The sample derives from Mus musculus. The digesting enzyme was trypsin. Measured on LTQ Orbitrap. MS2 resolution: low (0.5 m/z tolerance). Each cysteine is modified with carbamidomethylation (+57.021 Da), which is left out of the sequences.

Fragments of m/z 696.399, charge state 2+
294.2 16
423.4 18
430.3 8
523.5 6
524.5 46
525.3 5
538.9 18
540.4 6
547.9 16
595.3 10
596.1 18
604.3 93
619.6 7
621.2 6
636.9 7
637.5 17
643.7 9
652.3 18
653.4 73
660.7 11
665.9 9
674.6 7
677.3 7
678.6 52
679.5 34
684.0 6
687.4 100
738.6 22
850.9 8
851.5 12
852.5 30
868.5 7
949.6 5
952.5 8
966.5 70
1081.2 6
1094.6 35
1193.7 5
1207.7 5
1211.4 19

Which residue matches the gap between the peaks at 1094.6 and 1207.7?
The gap equals 113.1 and corresponds to leucine or isoleucine (L/I), which has a residue mass of 113.1.

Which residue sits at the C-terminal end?
Residue: arginine (R).

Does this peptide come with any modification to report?
Yes, it carries a heavy SILAC label on R12.

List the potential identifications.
{"ALLQNNTLTELR[Label:13C(6)]": "99%"}

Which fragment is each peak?
mz,ion
687.4,p-H2O++
604.3,y10++
966.5,y8
524.5,y4
1094.6,y9
852.5,y7
738.6,y6
423.4,y3
538.9,y9-H2O++
637.5,y5
294.2,y2
547.9,y9++
851.5,b8-NH3
595.3,y10-H2O++
952.5,b9-NH3
868.5,b8
619.6,y5-H2O
523.5,b5-NH3
540.4,b5
1193.7,b11-H2O
1207.7,y10
949.6,y8-NH3
525.3,y4 isotope

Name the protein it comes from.
Leiomodin-1 (Lmod1, Q8BVA4), residues 405 to 416.

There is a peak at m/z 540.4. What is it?
For m/z 540.4, the assignment is b5: the first 5 residues (ALLQN), charge 1+.